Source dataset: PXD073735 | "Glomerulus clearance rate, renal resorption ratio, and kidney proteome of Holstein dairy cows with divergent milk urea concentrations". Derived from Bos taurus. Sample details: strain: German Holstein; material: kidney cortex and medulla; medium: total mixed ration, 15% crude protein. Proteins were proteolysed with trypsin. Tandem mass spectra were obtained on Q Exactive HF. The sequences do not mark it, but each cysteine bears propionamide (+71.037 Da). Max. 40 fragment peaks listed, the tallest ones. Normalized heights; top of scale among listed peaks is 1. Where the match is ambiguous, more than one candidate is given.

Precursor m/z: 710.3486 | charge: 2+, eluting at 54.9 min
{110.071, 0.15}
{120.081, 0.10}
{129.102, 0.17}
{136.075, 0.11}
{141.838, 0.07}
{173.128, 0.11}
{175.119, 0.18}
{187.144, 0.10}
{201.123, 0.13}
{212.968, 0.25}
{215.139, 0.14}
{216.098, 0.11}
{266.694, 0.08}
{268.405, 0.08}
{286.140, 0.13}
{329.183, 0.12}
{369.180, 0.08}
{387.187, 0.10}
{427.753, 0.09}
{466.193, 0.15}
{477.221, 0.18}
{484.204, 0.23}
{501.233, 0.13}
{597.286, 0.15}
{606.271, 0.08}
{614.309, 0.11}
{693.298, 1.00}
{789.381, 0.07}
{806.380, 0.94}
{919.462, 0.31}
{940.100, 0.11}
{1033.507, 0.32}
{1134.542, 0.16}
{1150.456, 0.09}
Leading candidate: GDITNLISECQR, probability 0.99
PTMs: only the fixed ones
Cleavages seen: 8 of 11
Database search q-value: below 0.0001
From protein: Renalase, FAD dependent amine oxidase (RNLS, A0AAA9RSY3)
Neutral mass: 1418.683 Da
Ion assignments:
{110.071, 0.15} [?]
{120.081, 0.10} [?]
{129.102, 0.17} [?]
{136.075, 0.11} [?]
{141.838, 0.07} [?]
{173.128, 0.11} [int(IS-CO)]
{175.119, 0.18} [y1]
{187.144, 0.10} [int(IT-CO)]
{201.123, 0.13} [int(IS)]
{212.968, 0.25} [?]
{215.139, 0.14} [int(IT)]
{216.098, 0.11} [int(TN)]
{266.694, 0.08} [?]
{268.405, 0.08} [?]
{286.140, 0.13} [b3]
{329.183, 0.12} [int(ITN)]
{369.180, 0.08} [b4-H2O]
{387.187, 0.10} [b4]
{427.753, 0.09} [?]
{466.193, 0.15} [?]
{477.221, 0.18} [y3]
{484.204, 0.23} [b5-NH3]
{501.233, 0.13} [b5]
{597.286, 0.15} [b6-NH3]
{606.271, 0.08} [y4]
{614.309, 0.11} [b6]
{693.298, 1.00} [y5]
{789.381, 0.07} [?]
{806.380, 0.94} [y6]
{919.462, 0.31} [y7]
{940.100, 0.11} [?]
{1033.507, 0.32} [y8]
{1134.542, 0.16} [y9]
{1150.456, 0.09} [?]